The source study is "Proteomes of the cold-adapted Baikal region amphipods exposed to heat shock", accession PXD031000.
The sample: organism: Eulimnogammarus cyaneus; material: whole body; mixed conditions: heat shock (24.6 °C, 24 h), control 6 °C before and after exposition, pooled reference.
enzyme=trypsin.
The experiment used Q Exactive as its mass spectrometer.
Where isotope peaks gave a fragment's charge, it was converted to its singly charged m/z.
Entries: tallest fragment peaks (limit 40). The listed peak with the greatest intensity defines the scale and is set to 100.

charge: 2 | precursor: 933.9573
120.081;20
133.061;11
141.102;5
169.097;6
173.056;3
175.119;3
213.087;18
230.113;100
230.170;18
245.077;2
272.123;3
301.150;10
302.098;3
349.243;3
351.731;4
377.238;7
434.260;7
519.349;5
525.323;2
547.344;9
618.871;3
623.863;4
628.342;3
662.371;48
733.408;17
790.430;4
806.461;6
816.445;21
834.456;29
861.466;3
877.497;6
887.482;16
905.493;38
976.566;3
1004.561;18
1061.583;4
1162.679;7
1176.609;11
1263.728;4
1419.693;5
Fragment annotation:
120.081  immonium F
133.061  y1
141.102  internal AP-CO
169.097  internal AP
173.056  internal GD
213.087  y2-NH3
230.113  y2
230.170  intact tag
245.077  internal DE
272.123  internal VGD
301.150  y3
302.098  internal GDE
349.243  a1
377.238  b1
434.260  b2
519.349  a3
547.344  b3
662.371  b4
733.408  b5
806.461  a6
816.445  b6-H2O
834.456  b6
877.497  a7
887.482  b7-H2O
905.493  b7
976.566  a8
1004.561  b8
1061.583  b9
1176.609  b10
1419.693  b13
Peptide call: (tmt)-FGLDATAVGDEGGFAPN
Confidence: very high, 99%
Alternatives: n/a
PTMs: a TMT 6/10/11-plex tag on the N-terminus | Intensity explained: 92% | Observed mass: 1865.900 Da